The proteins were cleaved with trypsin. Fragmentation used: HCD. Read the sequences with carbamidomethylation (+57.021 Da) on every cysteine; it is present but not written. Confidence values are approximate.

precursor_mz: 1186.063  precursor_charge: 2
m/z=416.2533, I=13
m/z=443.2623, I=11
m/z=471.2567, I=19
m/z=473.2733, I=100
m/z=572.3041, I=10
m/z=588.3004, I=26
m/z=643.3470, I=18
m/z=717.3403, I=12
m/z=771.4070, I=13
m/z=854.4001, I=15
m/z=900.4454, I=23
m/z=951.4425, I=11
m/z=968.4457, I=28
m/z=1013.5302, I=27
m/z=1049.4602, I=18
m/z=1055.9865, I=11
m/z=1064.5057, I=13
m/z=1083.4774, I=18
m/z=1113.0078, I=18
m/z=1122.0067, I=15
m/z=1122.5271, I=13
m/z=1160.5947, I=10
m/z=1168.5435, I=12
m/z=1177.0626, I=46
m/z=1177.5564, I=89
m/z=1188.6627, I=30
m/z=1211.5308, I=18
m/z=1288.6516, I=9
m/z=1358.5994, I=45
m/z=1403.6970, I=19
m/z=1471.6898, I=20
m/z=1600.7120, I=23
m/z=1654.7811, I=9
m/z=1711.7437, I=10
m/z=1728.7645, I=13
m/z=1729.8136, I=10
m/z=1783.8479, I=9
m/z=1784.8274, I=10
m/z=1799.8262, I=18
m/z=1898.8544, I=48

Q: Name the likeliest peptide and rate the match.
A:
1. KDQVTAQEIFQDNHEDGPTAK	0.99

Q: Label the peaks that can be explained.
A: {"416.2533": "y4", "443.2623": "a4", "471.2567": "b4", "473.2733": "y5", "572.3041": "b5", "588.3004": "y6", "643.3470": "b6", "717.3403": "y7", "771.4070": "b7", "854.4001": "y8", "900.4454": "b8", "968.4457": "y9", "1013.5302": "b9", "1055.9865": "y19-NH3^2+", "1064.5057": "y19^2+", "1083.4774": "y10", "1113.0078": "b20^2+", "1122.0067": "y20^2+", "1160.5947": "b10", "1177.0626": "precursor-H2O^2+", "1177.5564": "precursor-NH3^2+", "1211.5308": "y11", "1288.6516": "b11", "1358.5994": "y12", "1403.6970": "b12", "1471.6898": "y13", "1600.7120": "y14", "1654.7811": "b14", "1711.7437": "y15-NH3", "1728.7645": "y15", "1783.8479": "b15", "1799.8262": "y16", "1898.8544": "b16"}